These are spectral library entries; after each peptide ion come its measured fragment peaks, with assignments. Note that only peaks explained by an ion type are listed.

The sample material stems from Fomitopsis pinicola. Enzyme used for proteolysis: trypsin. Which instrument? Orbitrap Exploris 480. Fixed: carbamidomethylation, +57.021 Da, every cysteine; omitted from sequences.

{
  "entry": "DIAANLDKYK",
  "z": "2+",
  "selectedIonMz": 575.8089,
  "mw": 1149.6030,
  "peak_mz": [129.10, 136.08, 143.08, 147.11, 186.09, 201.12, 229.12, 244.13, 257.12, 300.16, 310.18, 390.72, 485.24, 553.30, 780.43, 851.47, 922.49],
  "i": [0.21, 0.09, 0.05, 0.14, 0.05, 1.00, 0.34, 0.08, 0.05, 0.10, 0.05, 0.05, 0.06, 0.08, 0.14, 0.20, 0.34],
  "annotation": ["y1-H2O", "immonium Y", "AA internal", "y1", "AN internal", "a2", "b2", "DK internal", "AAN internal", "b3", "y2", "y6++", "b5", "y4", "y6", "y7", "y8"]
}
Match confidence: 0.99

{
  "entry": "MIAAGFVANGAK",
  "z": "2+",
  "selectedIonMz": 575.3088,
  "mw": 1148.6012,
  "peak_mz": [120.08, 129.10, 130.09, 143.12, 147.11, 171.11, 217.14, 245.13, 275.17, 316.17, 389.21, 460.25, 706.39, 763.41, 834.45, 905.48],
  "i": [0.09, 0.22, 0.07, 0.21, 0.15, 0.10, 1.00, 0.23, 0.06, 0.11, 0.09, 0.19, 0.06, 0.21, 0.16, 0.52],
  "annotation": ["immonium F", "y1-H2O", "y1-NH3", "VA-CO internal", "y1", "VA internal", "a2", "b2", "y3", "b3", "y4", "y5", "y7", "y8", "y9", "y10"]
}
Match confidence: 0.99

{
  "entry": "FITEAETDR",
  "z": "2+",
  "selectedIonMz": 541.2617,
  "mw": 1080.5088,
  "peak_mz": [120.08, 175.12, 203.10, 231.10, 233.16, 261.16, 344.19, 391.19, 520.24, 591.27, 720.32, 821.36, 934.46],
  "i": [0.63, 0.30, 0.06, 0.06, 0.76, 0.14, 0.04, 0.05, 0.05, 0.30, 0.15, 1.00, 0.05],
  "annotation": ["immonium F", "y1", "TE-CO internal", "TE internal", "a2", "b2", "b3-H2O", "y3", "y4", "y5", "y6", "y7", "y8"]
}
Match confidence: 0.99

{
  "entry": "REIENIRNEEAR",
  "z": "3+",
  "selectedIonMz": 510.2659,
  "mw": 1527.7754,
  "peak_mz": [158.09, 175.12, 246.16, 504.28, 504.59, 528.28, 618.29, 622.33, 633.32, 642.32, 677.85, 678.35, 757.37],
  "i": [0.09, 0.35, 0.19, 0.30, 0.20, 0.05, 0.08, 0.07, 1.00, 0.30, 0.05, 0.06, 0.05],
  "annotation": ["y1-NH3", "y1", "y2", "b8-H2O++", "p-NH3+++", "b4", "y5", "y10++", "b10-H2O++", "b5", "b11++", "b11++ isotope", "y6-NH3"]
}
Match confidence: 0.99

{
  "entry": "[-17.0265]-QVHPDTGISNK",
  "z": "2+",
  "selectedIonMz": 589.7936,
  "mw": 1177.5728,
  "peak_mz": [129.10, 130.09, 147.11, 261.16, 320.17, 348.16, 560.25, 619.35, 718.32, 734.37, 813.42, 831.42],
  "i": [0.75, 0.21, 0.23, 0.13, 0.30, 0.69, 0.14, 0.15, 0.27, 0.09, 0.15, 1.00],
  "annotation": ["y1-H2O", "y1-NH3", "y1", "y2", "a3", "b3", "b5", "y6", "b7", "y7", "y8-H2O", "b8"]
}
Match confidence: 0.99